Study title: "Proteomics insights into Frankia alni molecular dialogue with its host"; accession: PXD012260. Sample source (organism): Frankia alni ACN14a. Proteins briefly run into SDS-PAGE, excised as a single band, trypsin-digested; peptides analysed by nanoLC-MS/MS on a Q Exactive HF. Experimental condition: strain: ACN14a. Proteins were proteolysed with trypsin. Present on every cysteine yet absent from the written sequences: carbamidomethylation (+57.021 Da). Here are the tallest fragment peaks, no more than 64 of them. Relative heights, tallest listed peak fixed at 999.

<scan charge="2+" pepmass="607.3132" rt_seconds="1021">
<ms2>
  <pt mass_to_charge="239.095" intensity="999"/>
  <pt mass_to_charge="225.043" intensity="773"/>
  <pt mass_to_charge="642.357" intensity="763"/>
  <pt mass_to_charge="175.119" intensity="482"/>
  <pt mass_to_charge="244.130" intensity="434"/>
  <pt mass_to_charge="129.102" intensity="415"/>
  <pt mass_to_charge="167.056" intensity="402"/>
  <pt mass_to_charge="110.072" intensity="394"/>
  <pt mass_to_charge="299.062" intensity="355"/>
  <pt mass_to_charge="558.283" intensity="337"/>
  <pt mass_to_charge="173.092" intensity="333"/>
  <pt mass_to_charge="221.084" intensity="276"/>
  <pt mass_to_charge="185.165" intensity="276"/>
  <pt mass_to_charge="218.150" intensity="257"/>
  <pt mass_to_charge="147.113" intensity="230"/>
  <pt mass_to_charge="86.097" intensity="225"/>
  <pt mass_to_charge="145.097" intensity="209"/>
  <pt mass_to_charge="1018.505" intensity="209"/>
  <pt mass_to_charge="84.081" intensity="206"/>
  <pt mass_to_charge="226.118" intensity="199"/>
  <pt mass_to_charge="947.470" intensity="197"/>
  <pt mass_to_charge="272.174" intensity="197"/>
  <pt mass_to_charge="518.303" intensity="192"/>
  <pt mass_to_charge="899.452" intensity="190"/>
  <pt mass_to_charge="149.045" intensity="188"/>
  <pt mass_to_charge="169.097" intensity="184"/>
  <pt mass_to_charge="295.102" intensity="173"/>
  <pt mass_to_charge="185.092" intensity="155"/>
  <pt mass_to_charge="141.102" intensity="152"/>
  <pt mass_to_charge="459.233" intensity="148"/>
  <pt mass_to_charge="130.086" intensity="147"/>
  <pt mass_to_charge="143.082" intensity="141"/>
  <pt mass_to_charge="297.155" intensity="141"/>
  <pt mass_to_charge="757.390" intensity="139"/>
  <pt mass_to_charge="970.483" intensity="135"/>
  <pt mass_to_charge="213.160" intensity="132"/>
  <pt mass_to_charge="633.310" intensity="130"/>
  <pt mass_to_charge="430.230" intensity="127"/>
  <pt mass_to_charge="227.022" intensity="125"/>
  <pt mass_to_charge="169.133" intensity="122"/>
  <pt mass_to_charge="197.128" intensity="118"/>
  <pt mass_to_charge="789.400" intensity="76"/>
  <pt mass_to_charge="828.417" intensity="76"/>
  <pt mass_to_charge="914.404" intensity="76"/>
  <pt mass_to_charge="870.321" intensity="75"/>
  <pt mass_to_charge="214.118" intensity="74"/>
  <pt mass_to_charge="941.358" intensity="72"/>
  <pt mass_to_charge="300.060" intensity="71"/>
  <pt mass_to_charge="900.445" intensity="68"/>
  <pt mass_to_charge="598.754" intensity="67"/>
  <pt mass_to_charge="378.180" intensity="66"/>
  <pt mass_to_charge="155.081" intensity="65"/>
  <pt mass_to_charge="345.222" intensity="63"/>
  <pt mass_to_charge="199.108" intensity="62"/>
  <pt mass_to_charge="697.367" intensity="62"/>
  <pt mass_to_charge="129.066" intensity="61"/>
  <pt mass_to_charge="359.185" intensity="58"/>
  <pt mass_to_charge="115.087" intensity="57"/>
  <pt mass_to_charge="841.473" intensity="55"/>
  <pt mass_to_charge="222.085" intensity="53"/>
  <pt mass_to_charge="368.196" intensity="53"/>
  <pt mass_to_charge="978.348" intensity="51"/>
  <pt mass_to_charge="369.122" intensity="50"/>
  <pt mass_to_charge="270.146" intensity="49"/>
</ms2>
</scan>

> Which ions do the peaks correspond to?
y6 642.357, y1 175.119, b3 244.130, b2 173.092, a2 145.097, b3-H2O 226.118, y2 272.174, y9 899.452, b4-H2O 297.155, y7 757.390, y10 970.483, y8 828.417, int(AAA) 214.118, b2-H2O 155.081, b5-H2O 368.196, int(PTA) 270.146

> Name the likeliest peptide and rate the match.
TAAAAADPTATPR
Confidence: almost certain, 99%

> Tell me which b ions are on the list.
b2 and b3.